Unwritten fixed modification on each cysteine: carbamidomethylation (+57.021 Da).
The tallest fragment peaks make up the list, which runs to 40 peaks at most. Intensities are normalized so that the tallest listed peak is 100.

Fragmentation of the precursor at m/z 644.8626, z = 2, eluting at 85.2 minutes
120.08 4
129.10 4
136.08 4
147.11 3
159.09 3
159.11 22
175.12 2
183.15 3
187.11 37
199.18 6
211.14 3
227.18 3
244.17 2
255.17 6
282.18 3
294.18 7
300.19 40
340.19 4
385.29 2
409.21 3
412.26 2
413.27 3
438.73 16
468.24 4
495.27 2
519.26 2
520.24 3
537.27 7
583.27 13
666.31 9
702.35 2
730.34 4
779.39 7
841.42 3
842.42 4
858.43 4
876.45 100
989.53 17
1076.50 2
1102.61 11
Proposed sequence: SVLLPLEQDFK, probability 99%
Modifications: none | Formula: C60H97N13O18 | Monoisotopic mass: 1287.7075 Da | Precursor mass error: +2.5 ppm | Bonds covered: 9 of 10 | Protein match: Sarcalumenin/eps15 family protein (TGME49_231210, A0A125YPI0) | Residues: 34-44 | Taxon: Toxoplasma gondii | Stretches of unproven order: S1-V2
Assigned peaks:
147.11,y1
294.18,y2
409.21,y3
537.27,y4
666.31,y5
779.39,y6
876.45,y7
438.73,y7 2+
989.53,y8
495.27,y8 2+
1102.61,y9
187.11,b2
300.19,b3
413.27,b4
129.10,y1-H2O
519.26,y4-H2O
520.24,y4-NH3
858.43,y7-H2O
282.18,b3-H2O
159.11,a2
183.15,int. LP-CO
199.18,int. LL-CO
211.14,int. LP
227.18,int. LL
340.19,int. PLE
468.24,int. PLEQ
583.27,int. PLEQD
730.34,int. PLEQDF
120.08,imm F

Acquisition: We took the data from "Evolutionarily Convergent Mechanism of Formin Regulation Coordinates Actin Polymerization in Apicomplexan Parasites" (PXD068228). Sampled organism(s): Toxoplasma gondii ME49. Recorded for this sample: strain: ME49; extract: in-gel tryptic digest. The sample was digested using trypsin. The experiment used Orbitrap Eclipse as its mass spectrometer.